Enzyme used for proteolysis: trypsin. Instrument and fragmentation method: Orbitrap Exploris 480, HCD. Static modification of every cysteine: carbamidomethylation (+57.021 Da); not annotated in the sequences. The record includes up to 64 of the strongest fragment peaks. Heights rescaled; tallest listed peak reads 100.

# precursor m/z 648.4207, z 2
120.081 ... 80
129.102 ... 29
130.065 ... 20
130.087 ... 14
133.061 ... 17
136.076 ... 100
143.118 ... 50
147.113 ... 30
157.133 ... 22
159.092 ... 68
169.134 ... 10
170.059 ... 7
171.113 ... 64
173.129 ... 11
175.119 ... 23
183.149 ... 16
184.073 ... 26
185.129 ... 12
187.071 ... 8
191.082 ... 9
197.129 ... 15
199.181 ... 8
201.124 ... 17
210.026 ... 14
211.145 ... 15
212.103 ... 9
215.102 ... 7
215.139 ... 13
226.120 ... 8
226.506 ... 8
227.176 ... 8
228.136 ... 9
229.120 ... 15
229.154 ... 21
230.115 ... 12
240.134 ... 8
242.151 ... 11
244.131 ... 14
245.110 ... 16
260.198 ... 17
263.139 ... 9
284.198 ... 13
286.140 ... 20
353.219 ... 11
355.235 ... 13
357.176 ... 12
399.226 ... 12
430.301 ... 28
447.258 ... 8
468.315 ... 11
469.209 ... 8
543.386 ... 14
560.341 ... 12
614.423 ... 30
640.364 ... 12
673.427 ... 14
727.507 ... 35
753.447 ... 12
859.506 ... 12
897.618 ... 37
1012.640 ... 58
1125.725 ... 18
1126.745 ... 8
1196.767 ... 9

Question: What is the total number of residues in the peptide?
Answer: Residue count: 13.

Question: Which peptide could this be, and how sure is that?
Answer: VAIDGLLALGILK - 99%

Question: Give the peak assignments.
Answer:
  129.102 y_1-H2O
  130.087 y_1-NH3
  143.118 a_2
  147.113 y_1
  171.113 b_2
  242.151 int ALG
  260.198 y_2
  284.198 b_3
  286.140 int IDG
  355.235 int GLLA
  357.176 int AIDG
  399.226 b_4
  430.301 y_4
  543.386 y_5
  614.423 y_6
  727.507 y_7
  753.447 b_8
  897.618 y_9
  1012.640 y_10
  1125.725 y_11
  1196.767 y_12

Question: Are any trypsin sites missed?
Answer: It has none.

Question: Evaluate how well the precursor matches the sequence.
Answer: With a calculated m/z of 648.4185, the error comes to +3.4 ppm.

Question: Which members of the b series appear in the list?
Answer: b2, b3, b4 and b8.